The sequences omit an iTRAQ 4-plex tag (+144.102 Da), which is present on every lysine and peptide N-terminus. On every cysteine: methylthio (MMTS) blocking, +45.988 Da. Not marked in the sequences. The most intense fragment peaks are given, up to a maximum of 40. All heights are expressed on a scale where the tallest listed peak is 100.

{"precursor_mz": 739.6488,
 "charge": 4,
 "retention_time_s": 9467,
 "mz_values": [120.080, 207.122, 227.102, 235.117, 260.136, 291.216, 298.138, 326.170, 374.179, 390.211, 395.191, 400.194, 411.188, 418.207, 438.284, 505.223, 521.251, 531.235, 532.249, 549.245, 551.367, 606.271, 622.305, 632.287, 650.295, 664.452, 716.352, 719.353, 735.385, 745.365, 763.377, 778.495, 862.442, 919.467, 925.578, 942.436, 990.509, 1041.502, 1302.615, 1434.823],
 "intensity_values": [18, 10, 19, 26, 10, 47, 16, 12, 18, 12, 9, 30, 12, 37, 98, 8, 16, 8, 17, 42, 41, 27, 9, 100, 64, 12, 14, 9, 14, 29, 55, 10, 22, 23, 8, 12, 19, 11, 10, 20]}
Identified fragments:
- y1+, 291.216
- y2+, 438.284
- y3+, 551.367
- y4+, 664.452
- y5+, 778.495
- y11+, 1434.823
- b1+, 260.136
- b3+, 418.207
- b4+, 549.245
- b5+, 650.295
- b6+, 763.377
- b7+, 862.442
- b8+, 919.467
- b9+, 990.509
- b3-H2O+, 400.194
- b4-H2O+, 531.235
- b5-H2O+, 632.287
- b6-H2O+, 745.365
- a3+, 390.211
- a4+, 521.251
- precursor-NH3++++, 735.385
- internal PH-CO, 207.122
- internal EP, 227.102
- internal PH, 235.117
- internal PAE, 298.138
- internal PEV, 326.170
- internal PAEP, 395.191
- internal PSPE, 411.188
- internal PAEPH, 532.249
- Imm-F, 120.080
Proposed peptide: DGTMTLVGAPAEPHPSPEVFNLIFK
Assignment confidence: secure, 99%
Modified residues: only the fixed ones; Chemical formula: C130[13C]6H211N31[15N]2O38S; Share of listed intensity explained: 87%; Backbone bonds with an ion: 14 of 24; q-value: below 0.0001; Precursor neutral mass: 2954.566 Da; Stretches of unproven order: G2-T3, P10-H14, P15-F20

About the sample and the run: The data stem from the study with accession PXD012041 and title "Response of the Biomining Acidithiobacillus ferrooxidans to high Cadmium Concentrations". The sample was prepared from Acidithiobacillus ferrooxidans ATCC 53993. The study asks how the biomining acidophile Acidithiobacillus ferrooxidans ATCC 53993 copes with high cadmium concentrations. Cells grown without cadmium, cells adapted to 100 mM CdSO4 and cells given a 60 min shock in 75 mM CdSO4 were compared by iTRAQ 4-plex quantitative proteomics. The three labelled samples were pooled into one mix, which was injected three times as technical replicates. Sample conditions: strain: ATCC 53993; material: cells; itraq mix: control (114), adapted to 100 mM CdSO4 (115), 60 min shock in 75 mM CdSO4 (116). Digestion of the proteins employed trypsin. Recorded on TripleTOF 5600.